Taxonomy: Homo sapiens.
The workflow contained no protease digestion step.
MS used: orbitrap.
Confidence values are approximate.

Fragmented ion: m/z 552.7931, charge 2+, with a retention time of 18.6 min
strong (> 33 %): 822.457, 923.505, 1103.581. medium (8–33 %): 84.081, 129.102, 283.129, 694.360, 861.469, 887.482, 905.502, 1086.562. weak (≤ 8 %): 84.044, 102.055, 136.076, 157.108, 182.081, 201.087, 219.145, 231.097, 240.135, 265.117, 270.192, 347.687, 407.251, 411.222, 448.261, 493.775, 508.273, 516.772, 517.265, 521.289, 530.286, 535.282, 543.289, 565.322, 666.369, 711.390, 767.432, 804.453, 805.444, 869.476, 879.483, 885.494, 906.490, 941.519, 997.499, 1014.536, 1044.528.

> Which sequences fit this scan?
RIHTGEKTY, 0.99

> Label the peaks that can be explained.
ion	m/z
immonium E-H2O	84.044
immonium K-NH3	84.081
immonium E	102.055
immonium Y	136.076
y1	182.081
y2-H2O	265.117
b2	270.192
y2	283.129
b6++	347.687
b3	407.251
y3	411.222
b5	565.322
a6	666.369
b6	694.360
b7-H2O	804.453
b7	822.457
b8-H2O	905.502
b8	923.505